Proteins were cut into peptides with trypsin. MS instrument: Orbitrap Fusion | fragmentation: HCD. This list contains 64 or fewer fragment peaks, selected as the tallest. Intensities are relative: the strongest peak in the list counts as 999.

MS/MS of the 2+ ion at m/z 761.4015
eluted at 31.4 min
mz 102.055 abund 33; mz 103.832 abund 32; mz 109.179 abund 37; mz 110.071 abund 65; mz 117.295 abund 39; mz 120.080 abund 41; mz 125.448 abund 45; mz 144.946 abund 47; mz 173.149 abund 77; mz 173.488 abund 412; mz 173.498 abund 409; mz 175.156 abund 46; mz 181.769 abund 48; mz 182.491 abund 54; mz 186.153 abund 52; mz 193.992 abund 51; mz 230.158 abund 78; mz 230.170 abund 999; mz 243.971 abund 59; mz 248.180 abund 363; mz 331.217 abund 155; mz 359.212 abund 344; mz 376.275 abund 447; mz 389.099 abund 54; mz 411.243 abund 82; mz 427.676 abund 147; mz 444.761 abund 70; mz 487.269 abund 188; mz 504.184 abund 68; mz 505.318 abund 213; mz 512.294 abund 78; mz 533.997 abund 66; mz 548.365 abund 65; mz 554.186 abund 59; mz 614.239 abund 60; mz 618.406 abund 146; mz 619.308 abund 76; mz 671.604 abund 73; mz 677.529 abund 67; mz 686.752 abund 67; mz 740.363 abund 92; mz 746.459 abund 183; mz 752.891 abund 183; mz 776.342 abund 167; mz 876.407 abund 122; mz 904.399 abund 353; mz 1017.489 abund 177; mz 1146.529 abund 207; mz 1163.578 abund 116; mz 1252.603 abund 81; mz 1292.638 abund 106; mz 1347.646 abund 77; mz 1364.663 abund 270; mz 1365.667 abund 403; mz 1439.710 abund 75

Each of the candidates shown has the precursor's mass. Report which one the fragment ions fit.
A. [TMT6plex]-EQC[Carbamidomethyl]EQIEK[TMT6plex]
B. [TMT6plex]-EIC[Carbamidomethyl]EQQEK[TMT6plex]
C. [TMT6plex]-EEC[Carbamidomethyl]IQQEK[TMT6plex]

The answer is A.

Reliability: 99%
Fragment annotation: 102.06 is imm. E; 230.17 is tag ion; 331.22 is a1; 359.21 is b1; 376.28 is y1; 487.27 is b2; 505.32 is y2; 618.41 is y3; 619.31 is a3; 746.46 is y4; 752.89 is precursor-NH3²⁺; 776.34 is b4; 876.41 is a5; 904.40 is b5; 1017.49 is b6; 1146.53 is b7; 1163.58 is y7